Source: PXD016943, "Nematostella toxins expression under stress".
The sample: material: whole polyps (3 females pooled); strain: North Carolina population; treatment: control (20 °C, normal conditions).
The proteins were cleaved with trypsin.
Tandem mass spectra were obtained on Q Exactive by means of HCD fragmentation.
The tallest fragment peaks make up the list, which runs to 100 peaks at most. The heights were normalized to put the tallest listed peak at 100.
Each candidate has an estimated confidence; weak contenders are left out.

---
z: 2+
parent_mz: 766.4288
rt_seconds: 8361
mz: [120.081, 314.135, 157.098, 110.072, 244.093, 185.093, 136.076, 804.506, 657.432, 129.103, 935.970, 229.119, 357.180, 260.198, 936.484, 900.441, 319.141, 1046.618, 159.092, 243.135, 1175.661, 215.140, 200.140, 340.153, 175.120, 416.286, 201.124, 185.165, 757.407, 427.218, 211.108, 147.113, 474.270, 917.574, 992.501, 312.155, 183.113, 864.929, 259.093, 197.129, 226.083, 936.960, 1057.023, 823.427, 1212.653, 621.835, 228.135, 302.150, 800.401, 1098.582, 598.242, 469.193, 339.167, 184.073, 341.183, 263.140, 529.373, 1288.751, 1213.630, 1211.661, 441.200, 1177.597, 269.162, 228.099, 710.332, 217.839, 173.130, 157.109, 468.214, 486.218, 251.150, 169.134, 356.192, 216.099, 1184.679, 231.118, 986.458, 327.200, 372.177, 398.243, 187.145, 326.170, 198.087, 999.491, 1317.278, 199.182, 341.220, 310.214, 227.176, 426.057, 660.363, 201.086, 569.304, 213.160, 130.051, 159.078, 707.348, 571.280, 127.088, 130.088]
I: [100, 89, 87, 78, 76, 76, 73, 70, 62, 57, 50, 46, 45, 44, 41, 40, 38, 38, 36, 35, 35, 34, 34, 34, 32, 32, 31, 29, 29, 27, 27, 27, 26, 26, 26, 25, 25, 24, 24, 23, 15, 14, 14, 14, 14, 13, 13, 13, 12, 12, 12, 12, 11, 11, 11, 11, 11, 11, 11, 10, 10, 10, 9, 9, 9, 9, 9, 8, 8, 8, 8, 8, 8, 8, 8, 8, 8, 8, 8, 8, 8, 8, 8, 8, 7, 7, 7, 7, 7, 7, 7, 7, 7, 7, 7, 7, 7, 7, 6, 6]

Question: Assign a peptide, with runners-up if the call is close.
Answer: QDIEELFGAIGVLK [99%]

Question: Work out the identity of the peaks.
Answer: 120.081: imm. F | 129.103: y1-H2O | 130.088: y1-NH3 | 147.113: y1 | 216.099: a2 | 226.083: b2-H2O | 244.093: b2 | 260.198: y2 | 339.167: b3-H2O | 340.153: b3-NH3 | 341.220: int(AIGV) | 357.180: b3 | 372.177: int(IEE) | 416.286: y4 | 468.214: b4-H2O | 469.193: b4-NH3 | 486.218: b4 | 529.373: y5 | 598.242: b5-NH3 | 657.432: y7 | 710.332: b6-H2O | 757.407: prec-H2O++ | 804.506: y8 | 917.574: y9 | 986.458: b9-NH3 | 1046.618: y10 | 1175.661: y11 | 1288.751: y12